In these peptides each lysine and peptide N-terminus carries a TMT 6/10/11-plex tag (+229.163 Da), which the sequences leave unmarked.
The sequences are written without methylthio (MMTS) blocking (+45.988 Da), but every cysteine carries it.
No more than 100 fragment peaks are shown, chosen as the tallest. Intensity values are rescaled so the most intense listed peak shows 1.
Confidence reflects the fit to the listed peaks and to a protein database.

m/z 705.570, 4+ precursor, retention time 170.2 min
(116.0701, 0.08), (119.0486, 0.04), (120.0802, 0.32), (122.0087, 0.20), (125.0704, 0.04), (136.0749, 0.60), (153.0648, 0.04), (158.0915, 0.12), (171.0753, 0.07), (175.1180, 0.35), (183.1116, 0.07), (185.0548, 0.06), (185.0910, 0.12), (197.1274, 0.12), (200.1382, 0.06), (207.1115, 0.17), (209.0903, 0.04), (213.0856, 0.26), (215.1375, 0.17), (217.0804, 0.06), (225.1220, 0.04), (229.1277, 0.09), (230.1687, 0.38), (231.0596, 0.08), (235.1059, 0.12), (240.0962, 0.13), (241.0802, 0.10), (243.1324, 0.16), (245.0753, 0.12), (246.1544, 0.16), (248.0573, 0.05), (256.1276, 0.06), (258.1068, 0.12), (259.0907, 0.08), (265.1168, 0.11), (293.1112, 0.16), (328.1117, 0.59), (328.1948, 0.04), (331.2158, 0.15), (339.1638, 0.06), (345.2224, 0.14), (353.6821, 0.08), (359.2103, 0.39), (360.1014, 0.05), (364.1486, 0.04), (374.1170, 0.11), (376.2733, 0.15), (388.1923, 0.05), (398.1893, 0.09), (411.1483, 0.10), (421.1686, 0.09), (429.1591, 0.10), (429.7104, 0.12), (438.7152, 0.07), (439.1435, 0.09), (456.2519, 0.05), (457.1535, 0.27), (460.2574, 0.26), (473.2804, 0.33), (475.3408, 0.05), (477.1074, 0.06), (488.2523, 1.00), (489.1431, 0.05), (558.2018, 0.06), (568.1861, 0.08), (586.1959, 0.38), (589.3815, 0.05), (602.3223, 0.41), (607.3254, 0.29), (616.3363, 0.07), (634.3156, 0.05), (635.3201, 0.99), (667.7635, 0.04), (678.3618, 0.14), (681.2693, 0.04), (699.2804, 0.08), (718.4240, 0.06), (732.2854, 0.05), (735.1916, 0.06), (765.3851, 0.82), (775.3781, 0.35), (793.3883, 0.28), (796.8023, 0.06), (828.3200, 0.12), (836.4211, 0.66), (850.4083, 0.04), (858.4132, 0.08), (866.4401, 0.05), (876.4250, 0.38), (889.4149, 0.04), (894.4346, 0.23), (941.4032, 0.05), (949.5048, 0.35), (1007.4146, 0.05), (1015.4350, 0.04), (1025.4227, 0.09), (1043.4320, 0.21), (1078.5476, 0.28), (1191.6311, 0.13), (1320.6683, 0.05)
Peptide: EEFASTCPDDEEIELAYEQVAR
ID confidence: 0.99
Not ruled out: none
PTMs: only the fixed ones
Bonds covered: 17 of 21
Residues the ladder does not order: A4-S5, P8-E11
Ions assigned: {"b2": 488.2523, "b3": 635.3201, "y6": 765.3851, "y7": 836.4211, "imm(Y)": 136.0749, "internal PDD": 328.1117, "y5": 602.3223, "b1": 359.2103, "tag ion": 230.1687, "internal PDDEE": 586.1959, "b6-H2O": 876.4250, "b5-H2O": 775.3781, "y1": 175.1180, "y8": 949.5048, "y4": 473.2804, "imm(F)": 120.0802, "a3": 607.3254, "y9": 1078.5476, "b5": 793.3883, "internal PDDE": 457.1535, "internal PD": 213.0856, "a2": 460.2574, "b6": 894.4346, "b7": 1043.4320, "internal AY-CO": 207.1115, "internal EI-CO": 215.1375, "internal EI": 243.1324, "y2": 246.1544, "internal YE": 293.1112, "a1": 331.2158, "y3": 345.2224, "y10": 1191.6311, "internal EQ-H2O": 240.0962, "internal DE": 245.0753, "internal PD-CO": 185.0910, "internal EQ": 258.1068, "internal AY": 235.1059, "y1-NH3": 158.0915, "internal DEE": 374.1170, "internal YE-CO": 265.1168, "internal EE-H2O": 241.0802, "y2-NH3": 229.1277, "b7-H2O": 1025.4227, "internal YEQ": 421.1686, "internal EE": 259.0907, "internal DD": 231.0596, "internal PDDEEI": 699.2804, "internal CPDD": 477.1074, "internal DE-CO": 217.0804, "a6": 866.4401, "y11": 1320.6683, "internal DDE": 360.1014, "internal DDEE": 489.1431, "y4-NH3": 456.2519, "internal EI-H2O": 225.1220, "internal AYE": 364.1486, "a7": 1015.4350, "y3-NH3": 328.1948}

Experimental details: The study's record names Mus musculus and Rattus norvegicus. Enzymatic digestion was performed using trypsin. The instrument used was Q Exactive HF.